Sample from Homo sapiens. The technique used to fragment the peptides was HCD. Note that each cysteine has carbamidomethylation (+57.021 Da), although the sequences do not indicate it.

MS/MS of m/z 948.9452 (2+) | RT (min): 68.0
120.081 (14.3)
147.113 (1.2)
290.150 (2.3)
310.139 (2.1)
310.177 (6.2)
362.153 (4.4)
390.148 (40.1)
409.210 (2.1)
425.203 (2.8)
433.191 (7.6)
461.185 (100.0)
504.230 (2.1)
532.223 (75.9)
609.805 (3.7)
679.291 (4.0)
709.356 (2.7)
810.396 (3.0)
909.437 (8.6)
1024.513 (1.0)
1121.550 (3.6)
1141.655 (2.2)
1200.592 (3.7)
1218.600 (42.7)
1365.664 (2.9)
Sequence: (pyro)-QMFAAFPPDVTGNLDYK, very strong
Mods: cyclisation to pyroglutamate on the N-terminus | Monoisotopic mass: 1895.8764 Da | Precursor mass error: -0.3 ppm | Matched intensity: 97% | Bond coverage: 10 of 16 | Protein: Myosin regulatory light chain 2, ventricular/cardiac muscle isoform (MYL2, P10916) | Residues: 137-153 | Measured neutral mass: 1895.876 Da | Order taken from the database: Q1-F3, P8-V10, G12-L14
Assignments:
- 147.11: y1 +K
- 310.18: y2 +Y
- 425.20: y3 +D
- 709.36: y6 +GNL
- 810.40: y7 +T
- 1121.55: y10 +PDV
- 1218.60: y11 +P
- 609.81: y11^2
- 1365.66: y12 +F
- 390.15: b3 +(pyro)-QMF
- 461.19: b4 +A
- 532.22: b5 +A
- 679.29: b6 +F
- 1200.59: y11-18
- 362.15: a3
- 433.19: a4
- 504.23: a5
- 290.15: FAA internal
- 310.14: PPD internal
- 409.21: PPDV internal
- 120.08: immonium F